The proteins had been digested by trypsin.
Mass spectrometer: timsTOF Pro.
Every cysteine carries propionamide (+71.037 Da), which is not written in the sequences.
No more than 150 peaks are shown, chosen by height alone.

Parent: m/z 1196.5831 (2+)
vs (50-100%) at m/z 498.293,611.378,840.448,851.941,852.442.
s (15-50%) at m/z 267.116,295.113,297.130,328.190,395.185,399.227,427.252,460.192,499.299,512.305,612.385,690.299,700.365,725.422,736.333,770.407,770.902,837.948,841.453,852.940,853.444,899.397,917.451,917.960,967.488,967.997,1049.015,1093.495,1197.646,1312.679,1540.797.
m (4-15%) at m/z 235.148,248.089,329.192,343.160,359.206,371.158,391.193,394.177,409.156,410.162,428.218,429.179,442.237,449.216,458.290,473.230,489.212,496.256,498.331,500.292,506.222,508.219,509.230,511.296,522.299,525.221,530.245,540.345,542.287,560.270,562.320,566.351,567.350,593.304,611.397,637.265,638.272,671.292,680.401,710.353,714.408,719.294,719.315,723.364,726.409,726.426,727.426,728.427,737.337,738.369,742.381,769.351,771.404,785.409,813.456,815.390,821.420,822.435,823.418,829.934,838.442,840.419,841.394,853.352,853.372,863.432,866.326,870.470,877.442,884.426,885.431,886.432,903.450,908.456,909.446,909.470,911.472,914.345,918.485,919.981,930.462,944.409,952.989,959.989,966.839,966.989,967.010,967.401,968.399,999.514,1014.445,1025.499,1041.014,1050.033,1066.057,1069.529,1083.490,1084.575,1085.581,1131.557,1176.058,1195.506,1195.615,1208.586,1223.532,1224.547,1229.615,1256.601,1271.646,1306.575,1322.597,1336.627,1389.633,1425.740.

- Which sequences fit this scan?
  VDIVAINDPFIDLNYMVYMF
Assignment confidence: 99%

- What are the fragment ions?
  297.13 y2, 328.19 b3, 329.19 b3 13C, 343.16 internal IND, 394.18 internal YMV, 399.23 internal DIVA, 409.16 internal NYM, 427.25 b4, 460.19 y3, 498.29 b5, 499.30 b5 13C, 506.22 internal DLNY, 525.22 internal MVYM, 611.38 b6, 612.39 b6 13C, 690.30 y5, 700.37 internal PFIDLN, 725.42 b7, 726.43 b7 13C, 822.44 b8-H2O, 823.42 b8-NH3, 840.45 b8, 841.45 b8 13C, 853.37 y6, 967.40 y7, 968.40 y7 13C, 1084.58 b10, 1312.68 b12, 1425.74 b13

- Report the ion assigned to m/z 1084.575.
  The ion b10 gives the peak at m/z 1084.575; it corresponds to the first 10 residues (VDIVAINDPF), charge 1+.

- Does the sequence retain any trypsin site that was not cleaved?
  None.

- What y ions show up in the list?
  y2, y3, y5, y6 and y7.

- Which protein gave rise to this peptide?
  Glyceraldehyde-3-phosphate dehydrogenase (GAPDH, P04406), residues 28 to 47.